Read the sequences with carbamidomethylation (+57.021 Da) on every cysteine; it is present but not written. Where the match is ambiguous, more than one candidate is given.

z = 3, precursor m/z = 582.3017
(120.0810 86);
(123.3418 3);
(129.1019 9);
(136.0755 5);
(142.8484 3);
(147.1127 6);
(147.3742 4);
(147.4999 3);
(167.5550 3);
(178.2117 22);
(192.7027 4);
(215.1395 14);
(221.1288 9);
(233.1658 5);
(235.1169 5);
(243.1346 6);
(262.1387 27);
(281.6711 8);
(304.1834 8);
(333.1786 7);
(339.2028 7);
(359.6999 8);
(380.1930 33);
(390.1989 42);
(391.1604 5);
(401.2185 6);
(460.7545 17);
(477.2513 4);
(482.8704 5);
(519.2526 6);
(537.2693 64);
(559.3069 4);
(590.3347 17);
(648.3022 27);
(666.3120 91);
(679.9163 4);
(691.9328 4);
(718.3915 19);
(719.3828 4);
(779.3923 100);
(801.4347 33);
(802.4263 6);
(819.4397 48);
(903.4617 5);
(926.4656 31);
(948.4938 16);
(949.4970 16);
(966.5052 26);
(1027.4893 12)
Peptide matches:
#1 LEHPLQTFLEFGADK - 99%
PTMs: none
Calculated mass: 1743.8832 Da
Precursor mass error: +0.0 ppm
Bonds covered: 13 of 14
Measured neutral mass: 1743.883 Da
Matched peaks: y1 at 147.11, y2 at 262.14, y3 at 333.18, y4 at 390.20, y5 at 537.27, y6 at 666.31, y7 at 779.39, y8 at 926.47, b2 at 243.13, b3 at 380.19, b4 at 477.25, b5 at 590.33, b6 at 718.39, b6^2 at 359.70, b7 at 819.44, b8 at 966.51, y1-H2O at 129.10, y5-H2O at 519.25, y6-H2O at 648.30, b7-H2O at 801.43, b7-H2O^2 at 401.22, b8-H2O at 948.49, a2 at 215.14, int PLQ at 339.20, int FGAD at 391.16, F immonium at 120.08, b8-H2O M+1 at 949.50

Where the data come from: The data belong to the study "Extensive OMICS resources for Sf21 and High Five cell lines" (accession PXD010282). Species listed for the study: Spodoptera frugiperda and Trichoplusia ni. Experimental condition: strain: High Five; material: cells; extract: tryptic peptides, high pH reversed-phase prefractionated; method: MaxQuant Andromeda peak list, HCD FTMS. Proteins were cut into peptides with trypsin. Charge deconvolution was applied to those fragments whose charge was readable.